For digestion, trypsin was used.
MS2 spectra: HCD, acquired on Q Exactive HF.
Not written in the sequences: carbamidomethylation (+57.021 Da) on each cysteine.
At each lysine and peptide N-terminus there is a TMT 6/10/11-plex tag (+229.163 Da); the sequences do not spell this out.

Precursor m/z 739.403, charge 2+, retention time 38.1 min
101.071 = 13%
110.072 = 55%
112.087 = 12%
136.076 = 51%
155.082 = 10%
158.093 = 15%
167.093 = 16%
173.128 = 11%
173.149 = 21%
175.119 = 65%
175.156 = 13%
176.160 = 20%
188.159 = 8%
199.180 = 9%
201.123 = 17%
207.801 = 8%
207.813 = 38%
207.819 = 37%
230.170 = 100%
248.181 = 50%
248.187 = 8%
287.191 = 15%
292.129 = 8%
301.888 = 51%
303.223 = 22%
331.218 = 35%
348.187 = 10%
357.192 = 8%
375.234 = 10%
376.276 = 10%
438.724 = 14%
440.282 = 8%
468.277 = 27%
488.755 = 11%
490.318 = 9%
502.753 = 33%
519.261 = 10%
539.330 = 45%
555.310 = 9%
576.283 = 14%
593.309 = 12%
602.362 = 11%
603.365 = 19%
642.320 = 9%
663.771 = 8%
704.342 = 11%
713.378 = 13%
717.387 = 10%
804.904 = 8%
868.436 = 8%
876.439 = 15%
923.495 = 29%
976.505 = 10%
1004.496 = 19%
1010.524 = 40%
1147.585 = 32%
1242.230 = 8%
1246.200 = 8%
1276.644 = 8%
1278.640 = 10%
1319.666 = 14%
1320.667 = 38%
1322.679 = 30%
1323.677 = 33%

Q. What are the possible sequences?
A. THSGTYQVTVR
Confidence: very strong
Alternative assignments: none

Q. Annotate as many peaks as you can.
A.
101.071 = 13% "imm Q"
110.072 = 55% "imm H"
112.087 = 12% "imm R-NH3"
136.076 = 51% "imm Y"
155.082 = 10% "unassigned"
158.093 = 15% "y1-NH3"
167.093 = 16% "unassigned"
173.128 = 11% "unassigned"
173.149 = 21% "unassigned"
175.119 = 65% "y1"
175.156 = 13% "unassigned"
176.160 = 20% "unassigned"
188.159 = 8% "unassigned"
199.180 = 9% "unassigned"
201.123 = 17% "unassigned"
207.801 = 8% "unassigned"
207.813 = 38% "unassigned"
207.819 = 37% "unassigned"
230.170 = 100% "whole tag"
248.181 = 50% "unassigned"
248.187 = 8% "unassigned"
287.191 = 15% "unassigned"
292.129 = 8% "unassigned"
301.888 = 51% "unassigned"
303.223 = 22% "a1"
331.218 = 35% "b1"
348.187 = 10% "b5-H2O^2"
357.192 = 8% "b5^2"
375.234 = 10% "y3"
376.276 = 10% "unassigned"
438.724 = 14% "b6^2"
440.282 = 8% "a2"
468.277 = 27% "b2"
488.755 = 11% "unassigned"
490.318 = 9% "unassigned"
502.753 = 33% "b7^2"
519.261 = 10% "unassigned"
539.330 = 45% "unassigned"
555.310 = 9% "b3"
576.283 = 14% "unassigned"
593.309 = 12% "unassigned"
602.362 = 11% "y5"
603.365 = 19% "unassigned"
642.320 = 9% "unassigned"
663.771 = 8% "unassigned"
704.342 = 11% "unassigned"
713.378 = 13% "b5"
717.387 = 10% "unassigned"
804.904 = 8% "unassigned"
868.436 = 8% "unassigned"
876.439 = 15% "b6"
923.495 = 29% "y8"
976.505 = 10% "a7"
1004.496 = 19% "b7"
1010.524 = 40% "y9"
1147.585 = 32% "y10"
1242.230 = 8% "unassigned"
1246.200 = 8% "unassigned"
1276.644 = 8% "unassigned"
1278.640 = 10% "unassigned"
1319.666 = 14% "unassigned"
1320.667 = 38% "unassigned"
1322.679 = 30% "unassigned"
1323.677 = 33% "unassigned"

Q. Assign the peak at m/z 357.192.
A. The peak at m/z 357.192 is the ion b5^2, which here means the first 5 residues (THSGT), charge 2+.

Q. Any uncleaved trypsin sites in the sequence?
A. None present.

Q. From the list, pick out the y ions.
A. y1, y3, y5, y8, y9 and y10.

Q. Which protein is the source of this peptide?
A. Myosin-binding protein C, cardiac-type (Mybpc3, O70468), residues 1034 to 1044.